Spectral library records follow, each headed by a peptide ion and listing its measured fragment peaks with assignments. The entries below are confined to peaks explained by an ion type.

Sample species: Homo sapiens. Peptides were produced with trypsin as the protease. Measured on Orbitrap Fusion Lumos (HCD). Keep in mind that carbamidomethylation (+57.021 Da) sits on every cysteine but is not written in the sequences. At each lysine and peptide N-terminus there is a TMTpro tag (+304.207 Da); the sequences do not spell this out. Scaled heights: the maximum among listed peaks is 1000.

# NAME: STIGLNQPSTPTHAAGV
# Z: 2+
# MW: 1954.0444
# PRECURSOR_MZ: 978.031
Product m/z	RA	Annotation
110.0711	268	imm H
209.1027	156	internal-HA
336.1660	73	internal-PTH
392.2460	129	b1
407.2029	144	internal-PTHA
454.2399	282	y5
478.2399	149	internal-PTHAA
493.2936	172	b2
606.3780	274	b3
652.3402	424	y7
663.3993	218	b4
753.3885	76	y8
776.4828	367	b5
810.9360	203	b13-H2O^2
819.9413	422	b13^2
855.4596	414	b14^2
890.5258	412	b6
890.9784	361	b15^2
919.4860	131	b16^2
937.4720	354	y10
969.0229	94	precursor-H2O^2
990.5892	113	a7
1018.5841	1000	b7
1202.6677	144	b9
1285.7064	148	b10-H2O
1303.7166	339	b10
1349.6788	102	y14
1501.8168	125	b12
Est. probability: 99%

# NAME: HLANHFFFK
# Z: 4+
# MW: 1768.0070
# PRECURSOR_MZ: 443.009
Product m/z	RA	Annotation
110.0715	467	imm H
120.0810	1000	imm F
221.6405	64	b1^2
224.1142	59	internal-NH-CO
252.1093	29	internal-NH
278.1827	36	b2^2
293.1707	26	b5^3
305.2148	94	tag ion
313.7015	57	b3^2
323.1466	40	internal-ANH
370.7230	147	b4^2
414.2792	79	a1
430.7396	36	b5-NH3^2
439.2528	216	b5^2
451.3211	315	y1
512.7871	26	b6^2
555.3586	94	b2
598.3899	279	y2
626.3960	145	b3
712.4440	36	a4
740.4390	387	b4
745.4583	111	y3
892.5269	33	y4
Est. probability: 99%

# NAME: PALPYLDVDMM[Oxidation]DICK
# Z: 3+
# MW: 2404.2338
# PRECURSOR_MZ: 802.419
Product m/z	RA	Annotation
233.1278	87	internal-PY-CO
261.1228	49	internal-PY
263.0691	95	internal-M[Oxidation]D
305.2139	57	tag ion
330.1290	41	internal-DVD
374.2068	34	internal-LPY
376.1526	30	internal-M[Oxidation]DI
394.1093	87	internal-DMM[Oxidation]
443.2131	25	internal-LDVD
445.3089	29	a2
451.3197	229	y1
473.3042	266	b2
489.2337	251	internal-PYLD
509.1361	61	internal-DMM[Oxidation]D
558.3934	107	a3
586.3881	1000	b3
611.3503	615	y2
703.3291	90	internal-PYLDVD
724.4344	134	y3
818.5089	25	a5
839.4614	141	y4
846.5042	202	b5
922.4985	61	y5-CH4SO
959.5877	68	b6
986.4975	42	y5
1053.5387	25	y6-CH4SO
1074.6146	146	b7
1168.5657	28	y7-CH4SO
1173.6823	46	b8
1232.5652	24	y7
1288.7107	78	b9
Est. probability: 95%

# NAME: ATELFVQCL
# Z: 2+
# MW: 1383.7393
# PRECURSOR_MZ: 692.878
Product m/z	RA	Annotation
120.0807	346	imm F
228.1339	68	internal-VQ
274.1216	162	y2-H2O
289.0961	64	internal-QC
292.1320	372	y2
305.2138	24	tag ion
348.2564	25	a1
376.2513	129	b1
388.1648	31	internal-VQC
402.1801	186	y3-H2O
403.1633	38	y3-NH3
420.1909	34	y3
477.2993	74	b2
578.3472	34	a3
588.3322	42	b3-H2O
606.3418	535	b3
719.4257	1000	b4
838.5000	154	a5
866.4939	967	b5
937.5695	29	a6
965.5615	346	b6
1093.6195	63	b7
Est. probability: 99%